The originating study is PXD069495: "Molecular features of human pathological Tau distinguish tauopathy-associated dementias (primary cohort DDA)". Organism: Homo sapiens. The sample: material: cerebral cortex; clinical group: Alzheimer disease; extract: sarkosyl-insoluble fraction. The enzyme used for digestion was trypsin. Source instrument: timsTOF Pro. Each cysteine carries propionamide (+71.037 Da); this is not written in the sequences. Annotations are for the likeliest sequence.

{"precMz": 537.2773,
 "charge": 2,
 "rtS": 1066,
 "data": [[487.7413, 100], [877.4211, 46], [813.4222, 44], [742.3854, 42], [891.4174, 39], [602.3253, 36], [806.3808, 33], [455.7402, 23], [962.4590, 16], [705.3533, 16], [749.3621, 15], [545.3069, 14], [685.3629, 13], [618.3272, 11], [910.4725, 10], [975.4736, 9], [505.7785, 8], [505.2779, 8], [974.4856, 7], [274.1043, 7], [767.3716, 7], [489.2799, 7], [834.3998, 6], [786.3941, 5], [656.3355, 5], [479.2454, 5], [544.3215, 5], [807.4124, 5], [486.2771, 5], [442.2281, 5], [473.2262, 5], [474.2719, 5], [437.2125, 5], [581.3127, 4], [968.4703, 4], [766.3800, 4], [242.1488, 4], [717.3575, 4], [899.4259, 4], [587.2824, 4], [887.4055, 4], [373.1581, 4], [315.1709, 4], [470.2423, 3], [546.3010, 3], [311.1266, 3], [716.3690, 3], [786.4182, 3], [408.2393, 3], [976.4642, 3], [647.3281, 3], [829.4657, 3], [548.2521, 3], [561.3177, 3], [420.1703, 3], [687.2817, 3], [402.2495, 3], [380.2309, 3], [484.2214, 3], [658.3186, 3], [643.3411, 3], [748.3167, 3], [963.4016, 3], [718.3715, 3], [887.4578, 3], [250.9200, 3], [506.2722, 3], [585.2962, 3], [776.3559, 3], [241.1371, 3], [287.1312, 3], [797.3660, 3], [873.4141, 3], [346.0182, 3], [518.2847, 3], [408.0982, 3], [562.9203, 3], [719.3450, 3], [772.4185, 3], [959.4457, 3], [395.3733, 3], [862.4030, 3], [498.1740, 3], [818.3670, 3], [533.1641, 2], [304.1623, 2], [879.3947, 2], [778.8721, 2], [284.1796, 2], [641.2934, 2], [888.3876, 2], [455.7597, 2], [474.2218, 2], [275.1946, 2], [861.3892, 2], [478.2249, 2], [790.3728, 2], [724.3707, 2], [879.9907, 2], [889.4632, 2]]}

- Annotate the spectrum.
  m/z 242.1488: internal-AGL
m/z 287.1312: y2-NH3+
m/z 304.1623: y2+
m/z 455.7402: y10-CH4SO++
m/z 474.2719: y4+
m/z 487.7413: y10++
m/z 505.2779: parent-CH4SO++
m/z 505.7785: parent-CH4SO++ isotope
m/z 545.3069: y5+
m/z 585.2962: y6-NH3+
m/z 602.3253: y6+
m/z 685.3629: y7-CH4SO+
m/z 742.3854: y8-CH4SO+
m/z 749.3621: y7+
m/z 806.3808: y8+
m/z 813.4222: y9-CH4SO+
m/z 877.4211: y9+
m/z 899.4259: b10+
m/z 910.4725: y10-CH4SO+
m/z 974.4856: y10+

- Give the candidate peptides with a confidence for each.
  1. VPAGM(+15.99)GAGLER (99%)

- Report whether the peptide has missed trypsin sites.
  No.

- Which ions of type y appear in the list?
  y2, y4, y5, y6, y7, y8, y9 and y10.

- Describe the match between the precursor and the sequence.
  The m/z should be 537.2740 in theory, so the error is +6.1 ppm.